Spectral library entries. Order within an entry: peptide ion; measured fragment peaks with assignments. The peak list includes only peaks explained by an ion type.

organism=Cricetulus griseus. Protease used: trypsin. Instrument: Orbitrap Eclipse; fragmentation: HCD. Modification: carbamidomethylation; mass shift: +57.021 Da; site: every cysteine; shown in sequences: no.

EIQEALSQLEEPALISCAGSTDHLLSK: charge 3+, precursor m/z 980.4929
215.138   408 "a2",
216.097   197 "int(SQ)",
234.145   193 "y2",
243.134   209 "b2",
258.108   467 "int(QE)",
282.181   202 "int(PAL)",
329.142   371 "int(QEA)",
347.227   179 "y3",
353.181   584 "b3-H2O",
371.192   275 "b3",
482.221   417 "b4-H2O",
500.234   292 "b4",
553.261   417 "b5-H2O",
571.269   525 "b5",
597.367   202 "y5",
684.351   221 "b6",
753.376   195 "b7-H2O",
835.427   638 "y16++",
900.468   341 "y8",
957.496   359 "y9",
964.473   302 "y18++",
1012.519   183 "b9",
1021.011   231 "y19++",
1021.514   468 "y19++ isotope",
1028.537   269 "y10",
1128.572   324 "y21++",
1188.552   282 "y11",
1275.595   999 "y12",
1388.668   413 "y13",
1669.867   608 "y16"
Estimated confidence: 0.99

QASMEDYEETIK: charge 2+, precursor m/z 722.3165
172.107   271 "a2",
182.092   149 "b2-H2O",
183.076   106 "b2-NH3",
200.102   282 "b2",
260.196   175 "y2",
269.123   70 "b3-H2O",
270.108   120 "b3-NH3",
287.134   105 "b3",
361.242   76 "y3",
401.149   72 "b4-NH3",
490.287   131 "y4",
619.327   123 "y5",
713.311   999 "precursor-H2O++",
782.391   283 "y6",
897.416   486 "y7",
1008.448   176 "y8-H2O",
1026.458   501 "y8",
1065.384   71 "b9-H2O",
1157.497   198 "y9",
1244.528   521 "y10",
1315.579   112 "y11"
Estimated confidence: 0.99